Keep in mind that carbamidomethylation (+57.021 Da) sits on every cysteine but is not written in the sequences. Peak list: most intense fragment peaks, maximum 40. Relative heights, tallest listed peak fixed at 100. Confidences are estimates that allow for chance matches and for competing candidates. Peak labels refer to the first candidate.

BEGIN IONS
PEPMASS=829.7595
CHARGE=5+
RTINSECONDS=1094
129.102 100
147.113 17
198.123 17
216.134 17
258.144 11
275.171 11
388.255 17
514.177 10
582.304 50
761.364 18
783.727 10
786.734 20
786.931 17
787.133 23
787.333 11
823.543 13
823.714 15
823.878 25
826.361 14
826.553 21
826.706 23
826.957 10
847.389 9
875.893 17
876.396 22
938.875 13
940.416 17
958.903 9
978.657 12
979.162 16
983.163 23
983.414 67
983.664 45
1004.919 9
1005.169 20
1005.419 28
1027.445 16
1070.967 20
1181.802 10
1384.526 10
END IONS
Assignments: 147.113 is y1 +K | 275.171 is y2 +Q | 388.255 is y3 +L | 582.304 is y10 2+ | 761.364 is y14 2+ | 847.389 is y16 2+ +GD | 875.893 is y17 2+ +G | 940.416 is y18 2+ +E | 1027.445 is y20 2+ +SS | 1070.967 is y21 2+ +S | 786.734 is y36 5+ | 216.134 is b2 +KS | 938.875 is b16 2+ | 129.102 is y1-H2O | 258.144 is y2-NH3 | 198.123 is b2-H2O | 826.361 is precursor-NH3 5+ | 514.177 is int PGDED | 786.931 is y36 5+ iso1 | 787.133 is y36 5+ iso2 | 787.333 is y36 5+ iso3 | 876.396 is y17 2+ iso1
Shortlist:
1. KSPGDEDDKDCKEEENKSSSEGGDAGN(+0.98)DTRNTTSDLQK (confidence 70%)
2. KSPGDEDDKDCKEEENKSSSEGGDAGNDTRN(+0.98)TTSDLQK (confidence 20%)
Protein match: Hepatoma-derived growth factor-related protein 3 (HDGFL3, Q9Y3E1)
Position in protein: 161-198

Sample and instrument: Taxon: Homo sapiens. Experimental condition: clinical group: histologically normal; time: fetal; material: heart; extract: basic reversed-phase peptide fractionation; method: basic reversed-phase fractionation, LTQ Orbitrap Elite; fraction: 20. The enzyme used for digestion was trypsin. The fragmentation method was HCD.